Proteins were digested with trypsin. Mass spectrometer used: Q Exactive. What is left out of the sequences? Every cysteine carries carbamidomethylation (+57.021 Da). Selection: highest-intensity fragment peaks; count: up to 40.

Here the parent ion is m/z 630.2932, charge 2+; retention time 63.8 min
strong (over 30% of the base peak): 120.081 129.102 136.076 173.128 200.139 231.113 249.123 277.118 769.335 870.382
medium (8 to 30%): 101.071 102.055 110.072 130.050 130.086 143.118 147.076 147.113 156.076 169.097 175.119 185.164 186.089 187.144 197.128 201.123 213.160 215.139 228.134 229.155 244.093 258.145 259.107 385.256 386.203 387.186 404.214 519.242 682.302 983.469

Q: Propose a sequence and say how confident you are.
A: EFLTSYDQEK
Confidence: firm

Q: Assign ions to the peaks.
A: 101.07 = imm Q, 102.06 = a1, 120.08 = imm F, 129.10 = y1-H2O, 130.09 = y1-NH3, 136.08 = imm Y, 147.11 = y1, 187.14 = internal-LT-CO, 197.13 = internal-LT-H2O, 215.14 = internal-LT, 244.09 = internal-DQ, 249.12 = a2, 258.15 = y2-H2O, 259.11 = b2-H2O, 277.12 = b2, 386.20 = y3-H2O, 387.19 = y3-NH3, 404.21 = y3, 519.24 = y4, 682.30 = y5, 769.34 = y6, 870.38 = y7, 983.47 = y8

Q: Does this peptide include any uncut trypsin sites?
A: No site was missed.

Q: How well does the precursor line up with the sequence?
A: Against the calculated m/z of 630.2932, the error is +0.1 ppm.

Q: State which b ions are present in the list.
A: b2.